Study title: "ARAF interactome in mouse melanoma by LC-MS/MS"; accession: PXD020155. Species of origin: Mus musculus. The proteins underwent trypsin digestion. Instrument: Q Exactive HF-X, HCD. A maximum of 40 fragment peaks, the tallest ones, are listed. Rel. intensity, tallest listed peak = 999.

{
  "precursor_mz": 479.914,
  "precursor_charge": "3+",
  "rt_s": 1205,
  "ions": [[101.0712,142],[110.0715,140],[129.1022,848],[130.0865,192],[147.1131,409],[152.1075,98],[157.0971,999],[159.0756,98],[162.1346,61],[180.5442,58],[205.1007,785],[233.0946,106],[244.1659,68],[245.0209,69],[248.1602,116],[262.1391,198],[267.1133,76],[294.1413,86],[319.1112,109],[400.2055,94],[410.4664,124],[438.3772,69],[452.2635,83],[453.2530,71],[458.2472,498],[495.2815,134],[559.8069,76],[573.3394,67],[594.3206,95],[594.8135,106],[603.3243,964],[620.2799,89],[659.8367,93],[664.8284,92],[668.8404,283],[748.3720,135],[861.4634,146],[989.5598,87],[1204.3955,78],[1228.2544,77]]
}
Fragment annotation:
y1+ +K 147.1131
y2+ +D 262.1391
y5+ +QTE 620.2799
y6+ +K 748.3720
y7+ +L 861.4634
y8+ +K 989.5598
y8++ 495.2815
y9++ +E 559.8069
y10++ +S 603.3243
y11++ +M 668.8404
b2+ +TM 233.0946
y1-H2O+ 129.1022
y1-NH3+ 130.0865
y10-H2O++ 594.3206
y10-NH3++ 594.8135
y11-H2O++ 659.8367
a2+ 205.1007
imm(Q) 101.0712
Top hit: TMSEKLKQTEDK
Posterior probability: 99%
Competing matches: nothing close
PTMs: none; Calculated monoisotopic mass: 1436.7181 Da; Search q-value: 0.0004; Source protein: Filamin A-interacting protein 1-like (Filip1l, Q6P6L0); Residues: 504-515; Measured neutral mass: 1436.720 Da